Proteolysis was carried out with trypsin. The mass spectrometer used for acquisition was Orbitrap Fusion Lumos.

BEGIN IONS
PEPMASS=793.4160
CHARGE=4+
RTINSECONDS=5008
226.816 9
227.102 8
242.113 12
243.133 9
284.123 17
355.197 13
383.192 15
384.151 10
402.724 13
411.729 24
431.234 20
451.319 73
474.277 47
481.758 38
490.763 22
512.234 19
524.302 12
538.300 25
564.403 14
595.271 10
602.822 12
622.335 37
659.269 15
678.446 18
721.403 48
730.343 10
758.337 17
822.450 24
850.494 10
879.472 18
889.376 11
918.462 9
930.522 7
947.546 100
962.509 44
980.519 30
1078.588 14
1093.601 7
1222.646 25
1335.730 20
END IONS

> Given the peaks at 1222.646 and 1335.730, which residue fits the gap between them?
Measured gap 113.084 versus residue mass 113.084: a match to leucine or isoleucine (L/I).

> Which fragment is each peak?
451.32 y1 +K[+304.2071], 564.40 y2 +I, 678.45 y3 +N, 850.49 y5 +GD, 947.55 y6 +P, 474.28 y6^2, 1078.59 y7 +M, 918.46 y14^2, 622.34 b3 +[+304.2071]-TTD, 721.40 b4 +V, 822.45 b5 +T, 879.47 b6 +G, 980.52 b7 +T, 1093.60 b8 +I, 1222.65 b9 +E, 1335.73 b10 +L, 930.52 y6-NH3, 962.51 b7-H2O, 227.10 int PE, 243.13 int IE, 284.12 int PEG, 383.19 int PEGV, 384.15 int PGDN, 512.23 int PEGVE, 659.27 int PEGVEM[+15.9949]

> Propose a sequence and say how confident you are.
[+304.2071]-TTDVTGTIELPEGVEM[+15.9949]VMPGDNIK[+304.2071]
Estimated confidence: fairly confident
Alternatives: [+304.2071]-TTDVTGTIELPEGVEMVM[+15.9949]PGDNIK[+304.2071] (doubtful)
These differ only in where the modification sits.

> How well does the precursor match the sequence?
Error in ppm: -1.1 (calculated m/z 793.4169).